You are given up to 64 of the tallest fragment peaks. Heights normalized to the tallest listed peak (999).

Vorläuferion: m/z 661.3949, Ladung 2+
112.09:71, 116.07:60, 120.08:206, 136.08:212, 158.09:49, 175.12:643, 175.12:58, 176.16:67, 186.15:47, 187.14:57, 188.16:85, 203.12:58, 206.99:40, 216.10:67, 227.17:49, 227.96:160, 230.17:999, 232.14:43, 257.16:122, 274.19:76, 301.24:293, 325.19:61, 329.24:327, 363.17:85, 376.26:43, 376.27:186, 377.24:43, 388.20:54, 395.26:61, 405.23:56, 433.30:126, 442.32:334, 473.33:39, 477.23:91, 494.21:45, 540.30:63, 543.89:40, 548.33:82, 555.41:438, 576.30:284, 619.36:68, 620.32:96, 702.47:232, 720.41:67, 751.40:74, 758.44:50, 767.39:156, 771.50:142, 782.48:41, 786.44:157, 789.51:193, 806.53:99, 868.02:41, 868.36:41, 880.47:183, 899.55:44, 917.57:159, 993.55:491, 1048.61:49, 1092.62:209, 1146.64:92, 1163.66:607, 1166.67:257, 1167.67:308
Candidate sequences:
* [TMT6plex]-VLIFSQMVR (99%)
Modifications: a TMT 6/10/11-plex tag on the N-terminus | Formula: C58[13C]4H105N14[15N]O14S | Calculated mass: 1320.7791 Da | Precursor error: -2.9 ppm | Cleavages seen: 8 of 8 | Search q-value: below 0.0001 | Precursor neutral mass: 1320.775 Da | Stretches of unproven order: none
Matched peaks:
- R-NH3 immonium, 112.09
- F immonium, 120.08
- y_1-NH3, 158.09
- y_1, 175.12
- internal-SQ, 216.10
- internal-LI, 227.17
- tag ion, 230.17
- y_2-NH3, 257.16
- y_2, 274.19
- a_1, 301.24
- b_1, 329.24
- internal-FSQ, 363.17
- y_3-NH3, 388.20
- y_3, 405.23
- b_2, 442.32
- internal-FSQM, 494.21
- b_3, 555.41
- y_5, 620.32
- b_4, 702.47
- y_6, 767.39
- b_5-H2O, 771.50
- b_5, 789.51
- y_7, 880.47
- b_6-H2O, 899.55
- b_6, 917.57
- y_8, 993.55
- b_7, 1048.61

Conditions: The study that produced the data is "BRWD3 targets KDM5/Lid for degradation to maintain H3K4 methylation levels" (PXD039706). The biological source of the sample is Drosophila melanogaster. Experimental condition: material: embryos; time: 18-24 h after egg laying; extract: anti-HA immunoprecipitation; mixed conditions: BRWD3-HA IP and Oregon-R control IP, 3 replicates each. Proteins were subjected to digestion with trypsin. Instrument = Orbitrap Fusion; fragmentation = HCD.